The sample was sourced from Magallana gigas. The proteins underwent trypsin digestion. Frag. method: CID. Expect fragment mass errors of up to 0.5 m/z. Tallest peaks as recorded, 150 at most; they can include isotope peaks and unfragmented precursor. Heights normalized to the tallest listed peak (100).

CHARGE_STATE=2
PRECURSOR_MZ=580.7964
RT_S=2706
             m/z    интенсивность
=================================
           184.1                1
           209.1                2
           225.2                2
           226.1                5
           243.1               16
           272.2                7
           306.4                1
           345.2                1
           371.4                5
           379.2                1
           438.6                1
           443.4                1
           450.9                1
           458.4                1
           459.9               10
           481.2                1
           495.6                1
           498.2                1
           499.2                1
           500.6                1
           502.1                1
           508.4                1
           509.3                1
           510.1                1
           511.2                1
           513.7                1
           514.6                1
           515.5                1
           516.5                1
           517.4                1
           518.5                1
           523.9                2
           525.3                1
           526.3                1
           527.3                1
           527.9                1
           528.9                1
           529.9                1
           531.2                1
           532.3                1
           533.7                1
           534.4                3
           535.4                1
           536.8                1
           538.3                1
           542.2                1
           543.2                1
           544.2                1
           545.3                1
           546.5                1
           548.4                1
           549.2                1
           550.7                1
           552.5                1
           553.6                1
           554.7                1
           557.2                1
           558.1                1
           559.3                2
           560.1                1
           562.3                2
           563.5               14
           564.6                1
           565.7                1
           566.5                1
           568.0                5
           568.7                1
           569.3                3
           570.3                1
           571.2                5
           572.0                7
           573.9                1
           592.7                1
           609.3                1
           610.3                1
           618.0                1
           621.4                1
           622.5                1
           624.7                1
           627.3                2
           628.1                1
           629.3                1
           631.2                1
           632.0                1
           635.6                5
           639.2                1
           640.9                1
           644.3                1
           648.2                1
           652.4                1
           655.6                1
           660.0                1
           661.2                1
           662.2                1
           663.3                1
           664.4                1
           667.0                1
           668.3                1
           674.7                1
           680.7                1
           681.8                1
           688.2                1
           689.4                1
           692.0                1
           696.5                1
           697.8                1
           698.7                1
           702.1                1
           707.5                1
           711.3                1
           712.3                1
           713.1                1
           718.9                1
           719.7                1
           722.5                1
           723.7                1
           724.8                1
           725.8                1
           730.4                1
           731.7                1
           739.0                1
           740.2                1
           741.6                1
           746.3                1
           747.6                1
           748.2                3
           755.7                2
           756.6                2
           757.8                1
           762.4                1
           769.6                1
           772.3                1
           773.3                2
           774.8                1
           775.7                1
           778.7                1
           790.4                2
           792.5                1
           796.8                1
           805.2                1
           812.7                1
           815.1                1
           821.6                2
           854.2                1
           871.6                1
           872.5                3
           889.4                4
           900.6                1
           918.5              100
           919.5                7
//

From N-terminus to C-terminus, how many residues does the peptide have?
Length: 9 residues.

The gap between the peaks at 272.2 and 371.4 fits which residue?
The separation is 99.2, consistent with valine (V) at residue mass 99.1.

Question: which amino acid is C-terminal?
That is arginine (R).

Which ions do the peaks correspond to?
y2	272.2
y3	371.4
y4	534.4
y7	918.5
y7++	459.9
y8++	523.9
b2	243.1
b7	889.4
b2-H2O	225.2
b2-NH3	226.1
b7-NH3	872.5
p-H2O++	572.0
y4 13C	535.4
y7 13C	919.5

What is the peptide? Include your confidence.
NQPWTYVPR
Reliability: confident

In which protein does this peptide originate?
Uncharacterized protein (CGI_10015117, K1R1W7), residues 111 to 119.